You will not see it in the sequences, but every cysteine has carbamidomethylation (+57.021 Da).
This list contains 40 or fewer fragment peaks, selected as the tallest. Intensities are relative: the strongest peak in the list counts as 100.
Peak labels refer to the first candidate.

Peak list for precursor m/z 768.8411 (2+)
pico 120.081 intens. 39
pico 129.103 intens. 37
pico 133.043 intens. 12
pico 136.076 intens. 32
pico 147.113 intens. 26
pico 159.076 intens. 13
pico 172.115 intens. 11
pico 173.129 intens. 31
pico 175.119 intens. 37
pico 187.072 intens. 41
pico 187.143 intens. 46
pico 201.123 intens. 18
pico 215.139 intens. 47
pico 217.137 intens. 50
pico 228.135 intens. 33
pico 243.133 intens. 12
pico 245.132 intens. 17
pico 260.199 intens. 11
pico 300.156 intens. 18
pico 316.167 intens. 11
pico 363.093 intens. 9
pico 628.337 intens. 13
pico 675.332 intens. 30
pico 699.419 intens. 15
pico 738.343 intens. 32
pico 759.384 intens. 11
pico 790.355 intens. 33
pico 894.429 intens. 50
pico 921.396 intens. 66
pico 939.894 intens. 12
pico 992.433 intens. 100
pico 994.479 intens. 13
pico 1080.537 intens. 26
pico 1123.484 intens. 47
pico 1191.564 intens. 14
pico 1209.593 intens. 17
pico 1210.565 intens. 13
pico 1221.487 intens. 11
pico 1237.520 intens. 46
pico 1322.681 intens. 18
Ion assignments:
175.12  y1
675.33  y5
790.36  y6
921.40  y7
992.43  y8
1123.48  y9
1237.52  y10
187.07  b2
300.16  b3
159.08  a2
Best match: DALNMAMDEELER
Posterior probability: 99%
Chemical formula: C61H101N17O25S2; Precursor error: +5.2 ppm; Intensity explained: 38%; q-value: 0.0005; Order taken from the database: D1-A2, E9-E12

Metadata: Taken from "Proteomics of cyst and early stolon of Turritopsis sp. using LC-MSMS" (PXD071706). Sample details: organism: Turritopsis sp; material: cyst; treatment: mechanical injury. Digestion enzyme: trypsin. Precursors were fragmented using HCD; instrument: LTQ Orbitrap.